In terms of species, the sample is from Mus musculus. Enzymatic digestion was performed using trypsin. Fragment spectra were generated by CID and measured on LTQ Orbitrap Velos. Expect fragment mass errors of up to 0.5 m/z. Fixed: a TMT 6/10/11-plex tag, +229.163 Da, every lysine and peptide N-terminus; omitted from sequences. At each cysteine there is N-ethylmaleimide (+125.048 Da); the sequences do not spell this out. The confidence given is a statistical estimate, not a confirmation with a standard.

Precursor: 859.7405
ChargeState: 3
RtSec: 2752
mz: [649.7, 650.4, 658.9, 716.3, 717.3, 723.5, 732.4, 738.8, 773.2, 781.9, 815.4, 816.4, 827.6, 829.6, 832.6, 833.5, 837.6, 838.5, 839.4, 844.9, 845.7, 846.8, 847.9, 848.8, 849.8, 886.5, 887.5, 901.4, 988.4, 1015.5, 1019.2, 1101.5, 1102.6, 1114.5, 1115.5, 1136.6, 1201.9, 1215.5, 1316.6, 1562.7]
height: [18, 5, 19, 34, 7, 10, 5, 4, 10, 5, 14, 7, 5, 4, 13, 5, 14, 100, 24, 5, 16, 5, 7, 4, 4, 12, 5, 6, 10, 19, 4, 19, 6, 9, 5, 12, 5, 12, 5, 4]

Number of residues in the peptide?
Peptide length = 20 residues.

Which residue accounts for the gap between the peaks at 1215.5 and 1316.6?
The spacing of 101.1 matches threonine (T), whose residue mass is 101.0.

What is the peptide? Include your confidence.
LCSDQSLNTM[Oxidation]VEAVGSHEMR, 99%

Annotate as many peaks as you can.
716.3 is y_6+; 815.4 is y_7+; 886.5 is y_8+; 1015.5 is y_9+; 1114.5 is y_10+; 738.8 is y_13++; 838.5 is y_15++; 773.2 is b_4+; 901.4 is b_5+; 988.4 is b_6+; 1101.5 is b_7+; 1215.5 is b_8+; 1316.6 is b_9+; 732.4 is b_10++; 1562.7 is b_11+; 781.9 is b_11++; 1136.6 is b_18++; 1201.9 is b_19++; 723.5 is b_10-H2O++; 837.6 is b_12-H2O++; 658.9 is b_9++ or y_5+; 717.3 is y_6+ iso1; 816.4 is y_7+ iso1; 887.5 is y_8+ iso1; 1102.6 is b_7+ iso1; 1115.5 is y_10+ iso1